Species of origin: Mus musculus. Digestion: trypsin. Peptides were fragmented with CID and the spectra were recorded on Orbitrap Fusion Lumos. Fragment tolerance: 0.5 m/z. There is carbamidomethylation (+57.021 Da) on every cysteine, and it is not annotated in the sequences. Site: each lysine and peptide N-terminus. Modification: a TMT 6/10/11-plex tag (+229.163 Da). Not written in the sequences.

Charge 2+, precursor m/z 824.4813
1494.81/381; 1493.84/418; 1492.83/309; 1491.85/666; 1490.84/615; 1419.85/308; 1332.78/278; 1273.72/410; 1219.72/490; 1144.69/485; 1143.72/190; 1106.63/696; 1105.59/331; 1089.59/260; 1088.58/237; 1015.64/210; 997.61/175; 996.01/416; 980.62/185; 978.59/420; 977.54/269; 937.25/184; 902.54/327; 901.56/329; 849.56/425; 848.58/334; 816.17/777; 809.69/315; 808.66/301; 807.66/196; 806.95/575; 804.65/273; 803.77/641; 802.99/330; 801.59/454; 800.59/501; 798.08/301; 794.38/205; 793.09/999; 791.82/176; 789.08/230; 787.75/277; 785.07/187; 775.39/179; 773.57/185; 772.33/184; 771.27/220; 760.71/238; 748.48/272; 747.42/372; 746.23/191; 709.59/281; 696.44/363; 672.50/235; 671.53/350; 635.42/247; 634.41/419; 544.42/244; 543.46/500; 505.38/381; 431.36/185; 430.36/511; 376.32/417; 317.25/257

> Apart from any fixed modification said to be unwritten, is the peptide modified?
Nope.

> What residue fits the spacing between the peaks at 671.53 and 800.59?
Here the gap is 129.06, a match for glutamate (E) with its residue mass of 129.04.

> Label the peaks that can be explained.
y1 at 376.32; y2 at 505.38; y3 at 634.41; y4 at 747.42; y5 at 848.58; y6 at 977.54; y7 at 1105.59; b1 at 317.25; b2 at 430.36; b3 at 543.46; b4 at 671.53; b5 at 800.59; b6 at 901.56; b8 at 1143.72; y7-NH3 at 1088.58; b7-NH3 at 997.61; b2 iso1 at 431.36; b3 iso1 at 544.42

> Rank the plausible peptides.
SLIQETIEEK
Probability: 99%
Alternative assignments: none